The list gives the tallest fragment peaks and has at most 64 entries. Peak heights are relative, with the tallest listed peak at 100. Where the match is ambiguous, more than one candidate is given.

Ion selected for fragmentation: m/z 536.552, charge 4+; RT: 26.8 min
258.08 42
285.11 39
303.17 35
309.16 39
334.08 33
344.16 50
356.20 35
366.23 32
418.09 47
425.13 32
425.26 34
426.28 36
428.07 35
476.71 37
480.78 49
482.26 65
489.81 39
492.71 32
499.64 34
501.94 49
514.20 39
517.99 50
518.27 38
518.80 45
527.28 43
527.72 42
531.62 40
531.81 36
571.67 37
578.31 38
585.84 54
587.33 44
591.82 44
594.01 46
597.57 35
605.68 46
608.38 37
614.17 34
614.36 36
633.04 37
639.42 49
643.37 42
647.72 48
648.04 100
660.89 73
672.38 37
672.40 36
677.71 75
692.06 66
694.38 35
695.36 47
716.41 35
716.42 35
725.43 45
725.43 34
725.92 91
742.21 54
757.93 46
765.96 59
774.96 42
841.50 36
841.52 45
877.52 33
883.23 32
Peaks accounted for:
765.96 y13-H2O++
695.36 b12-H2O++
518.80 y17++++
725.43 y12++
774.96 y13++
489.81 y8++
608.38 y5+
716.42 y12-H2O++
Putative IDs:
1. AMKTYVEKVDELKKKYGI 0.90
Modified residues: none; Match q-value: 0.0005; Source protein: Acyl-CoA-binding protein (Dbi, P31786); Location: 70-87; Protein's organism: Mus musculus; Order not shown by the fragments: M2-Y5, E7-D10, E11-K13, K14-I18

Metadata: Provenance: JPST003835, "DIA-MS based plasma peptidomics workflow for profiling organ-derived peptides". Taxon: Mus musculus. Sample details: material: liver; extract: endogenous peptide extract. These peptides were analyzed without prior protease digestion. The mass spectrometer was timsTOF HT.